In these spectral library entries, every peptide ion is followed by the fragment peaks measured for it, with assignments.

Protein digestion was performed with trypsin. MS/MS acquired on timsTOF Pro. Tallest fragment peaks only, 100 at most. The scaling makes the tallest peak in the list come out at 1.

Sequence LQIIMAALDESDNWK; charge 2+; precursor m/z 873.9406
211.145,0.04;
227.169,0.05;
242.149,0.15 b2;
243.133,0.07;
316.164,0.06 y2-NH3;
327.250,0.06;
333.180,0.10;
333.189,0.05 y2;
338.206,0.05 b3-NH3;
355.231,0.71 b3;
356.217,0.14;
358.212,0.10;
382.233,0.05;
384.221,0.04;
385.151,0.04;
387.203,0.05 int(IMAA);
402.197,0.05;
429.245,0.07;
429.258,0.07;
440.324,0.14 a4;
447.229,0.06 y3;
468.318,0.13 b4;
469.242,0.05;
469.255,0.04;
469.304,0.09;
469.316,0.11;
486.271,0.20 int(QIIM);
487.254,0.05;
488.256,0.06;
497.306,0.04;
500.288,0.13;
500.673,0.04;
501.306,0.04;
512.286,0.04;
523.360,0.13;
527.345,0.04;
528.208,0.04;
530.297,0.05;
539.300,0.05;
539.360,0.04;
540.286,0.06;
557.307,0.08;
558.297,0.08;
561.175,0.05;
562.264,0.09 y4;
582.348,0.04;
583.334,0.05;
586.268,0.07;
599.359,0.07 b5;
600.349,0.17;
610.398,0.04;
611.368,0.08;
612.842,0.05;
613.369,0.05;
614.254,0.04;
626.376,0.08;
628.350,0.18;
629.327,0.04;
630.398,0.04;
631.261,0.06;
631.388,0.04;
640.286,0.05 y11++;
647.268,0.04;
649.295,0.27 y5;
670.402,0.05 b6;
671.378,0.17;
671.400,0.06;
672.845,0.05;
694.398,0.06;
724.405,0.05 b7-NH3;
741.433,0.15 b7;
742.412,0.05;
743.434,0.06;
744.377,0.04 y13-H2O++;
749.785,0.04;
754.376,0.04;
760.886,0.04;
778.336,0.36 y6;
812.877,0.05;
818.897,0.04;
854.516,0.14 b8;
876.342,0.10 y7-NH3;
893.179,0.04;
893.361,0.54 y7;
971.402,0.04;
1006.450,0.60 y8;
1007.509,0.04;
1077.481,1.00 y9;
1077.667,0.04;
1085.506,0.04;
1132.516,0.04;
1148.519,0.92 y10;
1263.535,0.04;
1279.568,0.72 y11;
1281.602,0.05;
1392.638,0.27 y12;
1505.725,0.23 y13;
1506.794,0.04;
1615.784,0.13 y14-H2O;
1729.852,0.13
Estimated confidence: high

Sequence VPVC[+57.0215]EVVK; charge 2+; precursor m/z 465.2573
246.100,0.03;
246.177,0.10 y2;
256.302,0.08;
260.105,0.20;
262.084,0.10;
282.184,0.09;
284.139,0.09;
290.079,0.76;
296.195,0.07 b3;
298.144,0.09;
298.158,0.05;
329.162,0.07;
329.182,0.09;
343.143,0.05;
354.112,0.08;
357.159,0.66 int(PVC[+57.0215]);
361.155,0.20;
361.189,0.07;
368.203,0.02;
371.142,0.17;
384.184,0.08;
389.147,1.00 int(VC[+57.0215]E);
395.194,0.11;
397.207,0.14;
399.134,0.19;
415.722,0.12 y7++;
418.169,0.05;
423.171,0.06;
442.214,0.06;
456.220,0.02 b4;
457.283,0.12;
458.201,0.09;
460.220,0.20;
467.220,0.12;
469.174,0.07;
474.288,0.12 y4;
475.303,0.05;
486.201,0.87 int(PVC[+57.0215]E);
486.217,0.11;
488.217,0.33 int(VC[+57.0215]EV);
557.279,0.14;
557.368,0.03;
585.268,0.53 b5;
599.284,0.11;
621.374,0.07;
634.321,0.66 y5;
656.352,0.03;
684.336,0.06 b6;
684.357,0.04;
714.343,0.04;
733.387,0.56 y6;
767.441,0.07;
823.401,0.04;
830.436,0.15 y7;
833.435,0.02
Estimated confidence: high